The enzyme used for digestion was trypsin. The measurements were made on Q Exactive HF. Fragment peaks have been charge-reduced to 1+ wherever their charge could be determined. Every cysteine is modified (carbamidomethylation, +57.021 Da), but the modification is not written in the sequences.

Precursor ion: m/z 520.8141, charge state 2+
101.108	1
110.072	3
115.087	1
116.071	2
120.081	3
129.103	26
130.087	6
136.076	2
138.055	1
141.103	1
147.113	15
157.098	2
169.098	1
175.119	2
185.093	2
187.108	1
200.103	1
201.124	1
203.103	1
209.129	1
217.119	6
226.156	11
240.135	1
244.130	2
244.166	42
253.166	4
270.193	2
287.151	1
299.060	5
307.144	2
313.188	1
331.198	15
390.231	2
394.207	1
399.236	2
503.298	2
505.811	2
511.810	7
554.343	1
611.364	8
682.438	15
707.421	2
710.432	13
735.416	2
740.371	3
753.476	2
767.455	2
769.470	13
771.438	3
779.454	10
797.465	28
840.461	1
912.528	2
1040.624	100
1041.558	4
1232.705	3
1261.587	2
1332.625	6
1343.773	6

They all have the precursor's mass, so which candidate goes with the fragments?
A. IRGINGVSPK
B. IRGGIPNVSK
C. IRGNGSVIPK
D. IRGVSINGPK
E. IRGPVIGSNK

It's A: IRGINGVSPK. The b and y ion matches total 10 for A, 3 for B, 6 for C, 6 for D and 3 for E.

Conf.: 99%
What each peak is: precursor 1040.624, y2 244.166, b8 797.465, y1-H2O 129.103, a7 682.438, y1 147.113, y3 331.198, a8 769.470, b7 710.432, y2-H2O 226.156, b8-H2O 779.454, b6 611.364, precursor-H2O²⁺ 511.810, y1-NH3 130.087, b2-NH3 253.166, y8 771.438, b2 270.193, b8²⁺ 399.236, b8-H2O²⁺ 390.231, int GVS 244.130, b5 554.343, y3-H2O 313.188, imm(K) 101.108